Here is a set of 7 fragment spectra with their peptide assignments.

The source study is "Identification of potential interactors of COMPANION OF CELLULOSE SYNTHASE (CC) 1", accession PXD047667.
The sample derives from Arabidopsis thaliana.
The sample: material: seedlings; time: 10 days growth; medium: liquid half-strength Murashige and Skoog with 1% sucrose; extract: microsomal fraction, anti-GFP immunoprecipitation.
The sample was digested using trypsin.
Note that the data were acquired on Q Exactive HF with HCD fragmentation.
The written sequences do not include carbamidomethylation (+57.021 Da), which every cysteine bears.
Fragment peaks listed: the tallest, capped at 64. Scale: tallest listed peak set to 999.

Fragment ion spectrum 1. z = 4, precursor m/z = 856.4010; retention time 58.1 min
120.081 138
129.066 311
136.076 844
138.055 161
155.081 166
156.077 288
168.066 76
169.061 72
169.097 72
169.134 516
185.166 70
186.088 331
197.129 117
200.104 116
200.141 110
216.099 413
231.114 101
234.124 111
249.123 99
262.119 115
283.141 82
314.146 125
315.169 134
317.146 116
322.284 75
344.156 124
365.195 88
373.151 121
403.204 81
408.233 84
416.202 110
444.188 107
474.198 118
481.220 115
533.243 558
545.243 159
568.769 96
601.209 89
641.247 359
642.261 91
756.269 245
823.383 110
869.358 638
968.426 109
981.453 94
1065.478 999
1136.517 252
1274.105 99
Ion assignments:
156.08 → y1
344.16 → y3
481.22 → y4
641.25 → y5
756.27 → y6
869.36 → y7
968.43 → y8
1065.48 → y9
533.24 → y9++
1136.52 → y10
1274.11 → y23++
129.07 → b2
200.10 → b3
314.15 → b4
444.19 → b5-NH3
155.08 → int PG
169.10 → int AP
169.13 → int PV-CO
186.09 → int AN
197.13 → int PV
216.10 → int SQ
231.11 → int FT-H2O
234.12 → int NF-CO
249.12 → int FT
262.12 → int NF
283.14 → int PGQ
315.17 → int SQV
317.15 → int TSQ
120.08 → imm F
136.08 → imm Y
Leading candidate: GAANFTSQVIIM[+15.9949]NHPGQIGNGYAPVLDCHTSH
Reliability: 85%

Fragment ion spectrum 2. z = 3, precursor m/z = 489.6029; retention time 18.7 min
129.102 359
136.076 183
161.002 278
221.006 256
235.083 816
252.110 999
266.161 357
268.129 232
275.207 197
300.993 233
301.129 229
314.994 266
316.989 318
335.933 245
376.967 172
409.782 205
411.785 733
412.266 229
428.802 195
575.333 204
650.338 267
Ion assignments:
275.21 → y2
412.27 → y3
575.33 → y4
252.11 → b2
650.34 → b6
129.10 → y1-H2O
235.08 → b2-NH3
266.16 → int HK
301.13 → int YH
136.08 → imm Y
Leading candidate: NHPSTLQIYHKK with an M+1 precursor
Reliability: 90%

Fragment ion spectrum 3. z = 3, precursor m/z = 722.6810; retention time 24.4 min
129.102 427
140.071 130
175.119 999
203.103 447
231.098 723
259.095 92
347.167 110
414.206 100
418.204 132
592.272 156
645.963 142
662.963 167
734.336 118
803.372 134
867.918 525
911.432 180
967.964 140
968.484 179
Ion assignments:
175.12 → y1
734.34 → y13++
867.92 → y16++
911.43 → y17++
231.10 → b2
203.10 → a2
Leading candidate: TEISPAVAETSESDSSKDRR with an M+1 precursor
Reliability: 90%

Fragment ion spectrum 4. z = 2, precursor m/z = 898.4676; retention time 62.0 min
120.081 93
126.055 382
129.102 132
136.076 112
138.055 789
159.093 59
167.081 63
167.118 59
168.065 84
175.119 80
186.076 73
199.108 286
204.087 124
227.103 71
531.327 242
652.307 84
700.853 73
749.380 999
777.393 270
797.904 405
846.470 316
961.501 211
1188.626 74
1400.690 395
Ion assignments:
175.12 → y1
531.33 → y5
846.47 → y8
961.50 → y9
1188.63 → y11
1400.69 → y13
700.85 → y13++
749.38 → y14++
797.90 → y15++
Leading candidate: LSPPPDNIDSLDSAVVR with an M+1 precursor
Reliability: 99%

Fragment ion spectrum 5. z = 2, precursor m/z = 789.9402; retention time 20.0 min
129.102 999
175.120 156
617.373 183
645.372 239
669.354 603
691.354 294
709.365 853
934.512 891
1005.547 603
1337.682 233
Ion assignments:
709.37 → y7
934.51 → y9
1005.55 → y10
1337.68 → y14
669.35 → y14++
645.37 → b7
129.10 → y1-H2O
691.35 → y7-H2O
617.37 → a7
Leading candidate: KLGGAFAPKPSSGPHK
Reliability: 90%

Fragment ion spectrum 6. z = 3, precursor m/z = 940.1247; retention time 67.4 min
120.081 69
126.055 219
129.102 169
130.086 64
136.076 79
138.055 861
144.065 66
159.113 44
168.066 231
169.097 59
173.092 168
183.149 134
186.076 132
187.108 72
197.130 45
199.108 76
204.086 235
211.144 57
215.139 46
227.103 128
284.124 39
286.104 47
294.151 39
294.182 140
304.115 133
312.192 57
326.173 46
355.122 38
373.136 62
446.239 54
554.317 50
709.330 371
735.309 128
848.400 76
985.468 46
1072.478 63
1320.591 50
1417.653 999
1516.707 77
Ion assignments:
446.24 → y4
735.31 → y6
848.40 → y7
985.47 → y8
1072.48 → y9
1320.59 → y11
1417.65 → y12
709.33 → y12++
1516.71 → y13
187.11 → b2
169.10 → b2-H2O
159.11 → a2
286.10 → int STD-H2O
294.18 → int PIT-H2O
304.12 → int STD
312.19 → int PIT
554.32 → int PITIE
120.08 → imm F
Leading candidate: VSTDSSPITIETAVPFTSHLCESPSR
Reliability: 90%

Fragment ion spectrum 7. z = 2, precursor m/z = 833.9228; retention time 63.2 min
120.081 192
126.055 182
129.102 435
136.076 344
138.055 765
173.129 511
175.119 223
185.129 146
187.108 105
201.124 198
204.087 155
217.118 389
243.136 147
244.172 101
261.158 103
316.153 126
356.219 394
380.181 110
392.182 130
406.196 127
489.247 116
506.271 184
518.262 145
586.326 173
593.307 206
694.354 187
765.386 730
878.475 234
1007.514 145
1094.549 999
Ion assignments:
175.12 → y1
506.27 → y4
593.31 → y5
694.35 → y6
765.39 → y7
878.48 → y8
1007.51 → y9
1094.55 → y10
201.12 → b2
316.15 → b3
489.25 → y4-NH3
173.13 → a2
185.13 → int IA
243.14 → int EI
120.08 → imm F
Leading candidate: SLDSGISEIATSPSFR
Reliability: 90%